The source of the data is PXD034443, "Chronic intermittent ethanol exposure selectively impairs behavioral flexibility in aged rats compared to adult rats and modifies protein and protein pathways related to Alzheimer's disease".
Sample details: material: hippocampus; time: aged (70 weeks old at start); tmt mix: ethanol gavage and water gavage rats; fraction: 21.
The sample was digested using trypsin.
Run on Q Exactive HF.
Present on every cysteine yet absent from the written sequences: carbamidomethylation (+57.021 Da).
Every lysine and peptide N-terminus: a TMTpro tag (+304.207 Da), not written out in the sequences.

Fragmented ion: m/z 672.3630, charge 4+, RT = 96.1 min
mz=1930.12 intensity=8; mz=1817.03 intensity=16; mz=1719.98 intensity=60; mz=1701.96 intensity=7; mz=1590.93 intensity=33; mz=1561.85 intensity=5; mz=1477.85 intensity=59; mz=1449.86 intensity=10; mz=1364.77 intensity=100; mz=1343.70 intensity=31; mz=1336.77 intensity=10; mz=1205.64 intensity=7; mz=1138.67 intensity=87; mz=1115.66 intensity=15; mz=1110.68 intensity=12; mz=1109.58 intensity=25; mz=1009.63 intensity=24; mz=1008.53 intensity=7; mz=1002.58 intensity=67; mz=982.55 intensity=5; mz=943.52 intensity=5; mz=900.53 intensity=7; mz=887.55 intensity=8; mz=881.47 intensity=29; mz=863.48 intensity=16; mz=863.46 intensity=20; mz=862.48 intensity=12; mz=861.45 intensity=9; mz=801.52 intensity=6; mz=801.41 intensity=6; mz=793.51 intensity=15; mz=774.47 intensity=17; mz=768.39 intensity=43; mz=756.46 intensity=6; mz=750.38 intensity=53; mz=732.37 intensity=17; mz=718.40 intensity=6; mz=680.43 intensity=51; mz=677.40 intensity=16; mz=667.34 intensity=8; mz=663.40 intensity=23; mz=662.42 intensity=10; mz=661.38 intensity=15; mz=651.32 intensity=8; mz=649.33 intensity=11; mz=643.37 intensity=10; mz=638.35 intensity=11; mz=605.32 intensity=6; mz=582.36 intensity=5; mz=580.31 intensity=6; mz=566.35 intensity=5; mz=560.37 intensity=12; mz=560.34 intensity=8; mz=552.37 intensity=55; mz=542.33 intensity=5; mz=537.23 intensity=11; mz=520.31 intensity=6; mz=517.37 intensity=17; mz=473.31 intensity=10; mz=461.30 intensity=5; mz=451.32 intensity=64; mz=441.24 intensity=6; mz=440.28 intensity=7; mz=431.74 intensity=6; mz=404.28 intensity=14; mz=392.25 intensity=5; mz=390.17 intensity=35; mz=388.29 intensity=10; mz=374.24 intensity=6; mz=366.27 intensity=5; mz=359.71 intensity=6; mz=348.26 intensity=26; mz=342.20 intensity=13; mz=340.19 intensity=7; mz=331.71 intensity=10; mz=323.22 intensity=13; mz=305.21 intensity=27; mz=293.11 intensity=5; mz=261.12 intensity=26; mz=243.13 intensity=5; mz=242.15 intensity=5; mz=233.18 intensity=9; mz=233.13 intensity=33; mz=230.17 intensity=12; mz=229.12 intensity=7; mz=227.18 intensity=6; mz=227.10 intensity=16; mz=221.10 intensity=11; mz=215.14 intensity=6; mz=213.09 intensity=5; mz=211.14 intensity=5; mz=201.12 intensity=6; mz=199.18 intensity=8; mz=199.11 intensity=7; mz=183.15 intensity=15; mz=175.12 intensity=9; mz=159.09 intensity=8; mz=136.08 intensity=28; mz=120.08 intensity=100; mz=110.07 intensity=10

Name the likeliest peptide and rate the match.
TNGKEPELLEPIPYEFMA (confidence 99%)

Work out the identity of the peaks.
120.08 = F immonium; 1364.77 = b7; 1138.67 = b5; 1719.98 = b10; 1477.85 = b8; 390.17 = int. PYE; 1590.93 = b9; 136.08 = Y immonium; 305.21 = tag ion; 1009.63 = b4; 1817.03 = b11; 1110.68 = a5; 221.10 = y2; 537.23 = int. PYEF; 1449.86 = a8; 1336.77 = a7; 1930.12 = b12; 1701.96 = b10-H2O; 340.19 = int. PEL; 520.31 = b2

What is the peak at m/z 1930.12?
m/z 1930.12 is due to b12, that is, the first 12 residues (TNGKEPELLEPI), charge 1+.

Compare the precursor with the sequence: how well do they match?
The computed m/z is 672.3628; the error is therefore +0.3 ppm.